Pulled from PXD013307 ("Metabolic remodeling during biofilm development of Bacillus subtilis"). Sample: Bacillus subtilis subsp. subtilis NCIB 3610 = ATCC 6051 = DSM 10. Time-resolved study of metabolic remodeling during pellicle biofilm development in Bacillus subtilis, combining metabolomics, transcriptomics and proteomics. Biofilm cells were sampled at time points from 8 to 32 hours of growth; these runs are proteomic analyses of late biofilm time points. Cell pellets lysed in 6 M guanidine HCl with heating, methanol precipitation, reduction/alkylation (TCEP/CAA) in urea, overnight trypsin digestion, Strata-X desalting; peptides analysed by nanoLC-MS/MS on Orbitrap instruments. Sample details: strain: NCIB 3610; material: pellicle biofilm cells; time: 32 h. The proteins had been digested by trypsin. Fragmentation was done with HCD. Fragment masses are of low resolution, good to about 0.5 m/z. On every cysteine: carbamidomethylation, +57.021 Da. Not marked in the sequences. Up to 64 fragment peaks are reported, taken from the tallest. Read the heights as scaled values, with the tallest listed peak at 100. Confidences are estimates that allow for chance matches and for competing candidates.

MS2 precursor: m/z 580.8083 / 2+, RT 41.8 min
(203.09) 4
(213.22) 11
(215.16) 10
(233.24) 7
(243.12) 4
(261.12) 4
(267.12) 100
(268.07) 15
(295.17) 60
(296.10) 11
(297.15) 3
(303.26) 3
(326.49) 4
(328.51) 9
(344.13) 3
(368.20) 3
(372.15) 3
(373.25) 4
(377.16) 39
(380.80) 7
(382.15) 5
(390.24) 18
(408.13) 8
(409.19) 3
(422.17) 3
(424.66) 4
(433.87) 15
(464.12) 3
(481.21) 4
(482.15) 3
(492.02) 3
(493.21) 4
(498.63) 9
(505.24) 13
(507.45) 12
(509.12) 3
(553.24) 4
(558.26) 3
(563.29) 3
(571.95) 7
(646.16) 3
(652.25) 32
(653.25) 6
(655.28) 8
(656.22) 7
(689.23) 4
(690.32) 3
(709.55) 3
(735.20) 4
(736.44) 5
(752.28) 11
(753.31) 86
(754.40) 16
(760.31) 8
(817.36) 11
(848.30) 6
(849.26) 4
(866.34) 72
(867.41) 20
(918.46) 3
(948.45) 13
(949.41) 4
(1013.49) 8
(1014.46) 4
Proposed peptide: FFLTFDSKR (confidence 0.99)
Molecular formula: C56H81N13O14
Monoisotopic mass: 1159.6026 Da
Mass error: -0.5 ppm
Share of listed intensity explained: 68%
Cleavages seen: 7 of 8
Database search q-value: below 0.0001
Protein's organism: Bacillus subtilis
Observed mass: 1159.602 Da
Peak labels:
mz,ion
267.12,a2
295.17,b2
303.26,y2
372.15,y3-H2O
373.25,y3-NH3
377.16,y6^2
390.24,y3
408.13,b3
433.87,y7^2
481.21,a4
505.24,y4
507.45,y8^2
652.25,y5
653.25,y5 iso1
753.31,y6
754.40,y6 iso1
866.34,y7
867.41,y7 iso1
1013.49,y8
1014.46,y8 iso1